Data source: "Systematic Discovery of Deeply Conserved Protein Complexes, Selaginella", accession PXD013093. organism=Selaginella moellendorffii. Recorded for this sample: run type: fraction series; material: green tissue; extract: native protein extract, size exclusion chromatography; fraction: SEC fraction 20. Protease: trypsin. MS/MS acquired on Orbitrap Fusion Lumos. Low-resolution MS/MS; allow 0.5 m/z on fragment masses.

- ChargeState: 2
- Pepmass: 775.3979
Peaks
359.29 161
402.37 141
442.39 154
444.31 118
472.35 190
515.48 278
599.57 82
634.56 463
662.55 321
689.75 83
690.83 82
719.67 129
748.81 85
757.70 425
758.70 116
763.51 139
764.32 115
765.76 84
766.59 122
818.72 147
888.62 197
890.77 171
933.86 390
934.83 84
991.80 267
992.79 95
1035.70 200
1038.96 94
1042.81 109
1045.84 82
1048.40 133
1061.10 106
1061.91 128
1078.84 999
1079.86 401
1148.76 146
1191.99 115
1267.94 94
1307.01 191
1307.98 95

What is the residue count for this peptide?
Its length is 13 residues.

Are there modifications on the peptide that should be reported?
Nope.

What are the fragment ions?
b3 359.29; y3 402.37; a4 444.31; b4 472.35; y4 515.48; y5 662.55; prec-H2O(2+) 766.59; b8 888.62; y7 890.77; y8 991.80; y8+i 992.79; b9 1035.70; y9 1078.84; y9+i 1079.86; b10 1148.76; y10 1191.99; y11 1307.01; y11+i 1307.98

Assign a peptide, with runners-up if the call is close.
DQDISTDLFLNLR
Posterior probability: 0.99